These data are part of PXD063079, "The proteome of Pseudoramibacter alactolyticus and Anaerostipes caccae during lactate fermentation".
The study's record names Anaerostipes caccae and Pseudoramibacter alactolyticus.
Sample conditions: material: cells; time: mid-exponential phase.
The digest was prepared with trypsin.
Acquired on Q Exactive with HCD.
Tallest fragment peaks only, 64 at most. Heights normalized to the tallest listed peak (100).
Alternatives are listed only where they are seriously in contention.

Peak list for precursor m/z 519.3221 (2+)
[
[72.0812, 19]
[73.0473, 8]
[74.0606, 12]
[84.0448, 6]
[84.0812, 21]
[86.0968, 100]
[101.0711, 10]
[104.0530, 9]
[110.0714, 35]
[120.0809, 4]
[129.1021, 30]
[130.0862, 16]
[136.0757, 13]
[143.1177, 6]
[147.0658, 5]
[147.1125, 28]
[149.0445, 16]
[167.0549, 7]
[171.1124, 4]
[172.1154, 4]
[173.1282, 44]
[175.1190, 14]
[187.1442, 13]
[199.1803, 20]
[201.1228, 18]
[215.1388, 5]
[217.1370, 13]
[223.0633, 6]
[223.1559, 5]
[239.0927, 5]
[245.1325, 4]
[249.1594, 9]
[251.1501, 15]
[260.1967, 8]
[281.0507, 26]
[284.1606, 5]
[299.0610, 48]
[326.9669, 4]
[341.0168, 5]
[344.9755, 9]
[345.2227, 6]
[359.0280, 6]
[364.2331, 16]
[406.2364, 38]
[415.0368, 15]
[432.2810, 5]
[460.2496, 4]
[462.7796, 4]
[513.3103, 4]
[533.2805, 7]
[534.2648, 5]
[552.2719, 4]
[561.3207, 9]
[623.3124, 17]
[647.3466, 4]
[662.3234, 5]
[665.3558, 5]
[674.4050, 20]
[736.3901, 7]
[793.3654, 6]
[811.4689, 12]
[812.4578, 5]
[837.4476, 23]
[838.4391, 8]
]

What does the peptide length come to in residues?
9 residues in total.

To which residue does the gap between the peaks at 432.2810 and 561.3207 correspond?
Peak-to-peak difference 129.0397; matches glutamate (E), residue mass 129.0426.

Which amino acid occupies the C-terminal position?
Lysine, K.

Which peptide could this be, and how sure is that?
- LLHLEATLK, probability 99%

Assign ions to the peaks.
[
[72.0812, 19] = ?
[73.0473, 8] = ?
[74.0606, 12] = imm. T
[84.0448, 6] = imm. E-H2O
[84.0812, 21] = imm. K-NH3
[86.0968, 100] = imm. L/I
[101.0711, 10] = ?
[104.0530, 9] = ?
[110.0714, 35] = imm. H
[120.0809, 4] = ?
[129.1021, 30] = y1-H2O
[130.0862, 16] = y1-NH3
[136.0757, 13] = ?
[143.1177, 6] = ?
[147.0658, 5] = ?
[147.1125, 28] = y1
[149.0445, 16] = ?
[167.0549, 7] = ?
[171.1124, 4] = ?
[172.1154, 4] = ?
[173.1282, 44] = ?
[175.1190, 14] = ?
[187.1442, 13] = ?
[199.1803, 20] = a2
[201.1228, 18] = ?
[215.1388, 5] = ?
[217.1370, 13] = ?
[223.0633, 6] = ?
[223.1559, 5] = ?
[239.0927, 5] = ?
[245.1325, 4] = ?
[249.1594, 9] = ?
[251.1501, 15] = ?
[260.1967, 8] = y2
[281.0507, 26] = ?
[284.1606, 5] = ?
[299.0610, 48] = ?
[326.9669, 4] = ?
[341.0168, 5] = ?
[344.9755, 9] = ?
[345.2227, 6] = ?
[359.0280, 6] = ?
[364.2331, 16] = b3
[406.2364, 38] = y7++
[415.0368, 15] = ?
[432.2810, 5] = y4
[460.2496, 4] = ?
[462.7796, 4] = y8++
[513.3103, 4] = ?
[533.2805, 7] = ?
[534.2648, 5] = ?
[552.2719, 4] = ?
[561.3207, 9] = y5
[623.3124, 17] = ?
[647.3466, 4] = ?
[662.3234, 5] = ?
[665.3558, 5] = ?
[674.4050, 20] = y6
[736.3901, 7] = ?
[793.3654, 6] = ?
[811.4689, 12] = y7
[812.4578, 5] = ?
[837.4476, 23] = ?
[838.4391, 8] = ?
]

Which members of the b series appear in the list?
b3.

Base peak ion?
For m/z 86.0968, the assignment is imm. L/I: the immonium ion of leucine or isoleucine.